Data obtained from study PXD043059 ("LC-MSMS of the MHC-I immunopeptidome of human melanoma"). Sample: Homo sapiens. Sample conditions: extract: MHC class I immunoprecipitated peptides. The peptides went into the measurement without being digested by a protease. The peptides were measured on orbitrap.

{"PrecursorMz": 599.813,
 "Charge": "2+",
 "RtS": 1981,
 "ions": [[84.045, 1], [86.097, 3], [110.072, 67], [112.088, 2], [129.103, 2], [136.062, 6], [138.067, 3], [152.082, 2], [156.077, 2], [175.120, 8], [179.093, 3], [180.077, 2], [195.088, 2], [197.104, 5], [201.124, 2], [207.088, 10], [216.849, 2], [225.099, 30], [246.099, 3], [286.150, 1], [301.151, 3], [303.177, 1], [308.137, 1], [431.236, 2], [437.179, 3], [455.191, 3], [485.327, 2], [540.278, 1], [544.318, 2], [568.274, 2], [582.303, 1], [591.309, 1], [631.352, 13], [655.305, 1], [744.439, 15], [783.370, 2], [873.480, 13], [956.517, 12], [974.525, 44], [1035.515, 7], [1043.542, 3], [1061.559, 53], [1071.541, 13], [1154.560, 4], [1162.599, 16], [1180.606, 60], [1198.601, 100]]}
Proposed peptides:
- HSTEISLQQR | near certain, 99%
PTMs: none | Elemental formula: C49H83N17O18 | Calculated mass: 1197.6102 Da | Share of listed intensity explained: 56% | Cleavages seen: 9 of 9 | Species: Homo sapiens | Residues whose order the peaks leave open: none
Identified fragments: 84.05 -> imm. E-H2O | 86.10 -> imm. L/I | 110.07 -> imm. H | 112.09 -> imm. R-NH3 | 175.12 -> y1 | 197.10 -> a2 | 201.12 -> int. IS | 207.09 -> b2-H2O | 225.10 -> b2 | 286.15 -> y2-NH3 | 303.18 -> y2 | 308.14 -> b3-H2O | 431.24 -> y3 | 437.18 -> b4-H2O | 455.19 -> b4 | 540.28 -> a5 | 544.32 -> y4 | 568.27 -> b5 | 631.35 -> y5 | 655.31 -> b6 | 744.44 -> y6 | 873.48 -> y7 | 956.52 -> y8-H2O | 974.53 -> y8 | 1043.54 -> y9-H2O | 1061.56 -> y9